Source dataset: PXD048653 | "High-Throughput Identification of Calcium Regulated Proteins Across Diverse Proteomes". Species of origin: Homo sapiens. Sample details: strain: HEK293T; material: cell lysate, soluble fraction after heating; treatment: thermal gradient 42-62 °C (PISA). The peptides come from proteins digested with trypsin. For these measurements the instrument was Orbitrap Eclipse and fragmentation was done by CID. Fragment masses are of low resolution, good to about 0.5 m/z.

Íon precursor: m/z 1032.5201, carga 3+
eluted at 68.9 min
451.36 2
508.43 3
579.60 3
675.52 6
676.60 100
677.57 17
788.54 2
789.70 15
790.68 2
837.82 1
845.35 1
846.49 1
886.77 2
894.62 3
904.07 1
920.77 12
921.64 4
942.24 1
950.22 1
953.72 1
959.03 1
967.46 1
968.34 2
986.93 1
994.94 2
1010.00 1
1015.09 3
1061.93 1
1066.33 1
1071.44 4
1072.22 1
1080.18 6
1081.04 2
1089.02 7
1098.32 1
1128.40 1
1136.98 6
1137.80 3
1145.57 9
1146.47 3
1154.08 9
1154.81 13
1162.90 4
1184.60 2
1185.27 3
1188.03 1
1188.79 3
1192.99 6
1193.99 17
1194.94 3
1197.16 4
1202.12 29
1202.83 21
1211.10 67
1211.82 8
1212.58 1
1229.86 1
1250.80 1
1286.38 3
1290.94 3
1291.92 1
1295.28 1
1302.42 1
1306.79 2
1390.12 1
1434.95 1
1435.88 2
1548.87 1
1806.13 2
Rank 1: GGPPGQFHDNANGGQNGTVQEIMIPAGK(tmtpro) (90%)
PTMs: a TMTpro tag on K28
Error: +5.5 ppm
Bond coverage: 8 of 27
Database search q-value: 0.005
Precursor neutral mass: 3094.538 Da
Stretches of unproven order: G1-N16, G17-V19, E21-I22, G27-K28
Fragment ions:
  508.43 y2
  579.60 y3
  676.60 y4
  677.57 y4 isotope
  789.70 y5
  790.68 y5 isotope
  894.62 b19-H2O²⁺
  920.77 y6
  921.64 y6 isotope
  1154.08 b23²⁺
  1162.90 y8
  1290.94 y9
  1291.92 y9 isotope
  1548.87 b16